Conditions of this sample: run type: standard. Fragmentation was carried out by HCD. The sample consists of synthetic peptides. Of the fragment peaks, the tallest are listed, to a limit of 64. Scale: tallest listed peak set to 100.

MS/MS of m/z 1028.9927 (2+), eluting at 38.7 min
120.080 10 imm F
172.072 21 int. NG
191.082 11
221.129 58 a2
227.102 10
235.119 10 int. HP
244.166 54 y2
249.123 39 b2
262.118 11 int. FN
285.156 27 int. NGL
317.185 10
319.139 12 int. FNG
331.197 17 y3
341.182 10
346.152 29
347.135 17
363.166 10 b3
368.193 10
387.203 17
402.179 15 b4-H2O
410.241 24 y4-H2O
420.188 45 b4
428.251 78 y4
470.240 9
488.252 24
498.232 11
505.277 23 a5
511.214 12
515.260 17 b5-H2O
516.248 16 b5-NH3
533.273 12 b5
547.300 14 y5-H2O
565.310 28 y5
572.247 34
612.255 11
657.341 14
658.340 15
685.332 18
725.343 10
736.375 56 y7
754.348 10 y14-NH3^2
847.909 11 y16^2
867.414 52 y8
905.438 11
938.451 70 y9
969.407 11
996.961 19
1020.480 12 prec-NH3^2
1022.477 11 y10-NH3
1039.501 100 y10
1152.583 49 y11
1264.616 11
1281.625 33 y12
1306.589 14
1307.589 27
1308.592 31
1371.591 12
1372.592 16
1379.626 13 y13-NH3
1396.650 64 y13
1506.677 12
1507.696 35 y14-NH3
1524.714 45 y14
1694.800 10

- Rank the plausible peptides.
  1) TFNGLQDELTAMGNHPSPK (99%)

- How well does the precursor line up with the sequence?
  Expected m/z 1028.9915; deviation +1.2 ppm.

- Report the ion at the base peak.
  Ion: y10. m/z: 1039.501. Corresponds to the last 10 residues (TAMGNHPSPK), charge 1+.

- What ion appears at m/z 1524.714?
  The m/z 1524.714 peak is y14, meaning the last 14 residues (QDELTAMGNHPSPK), charge 1+.

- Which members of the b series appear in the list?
  b2, b3, b4 and b5.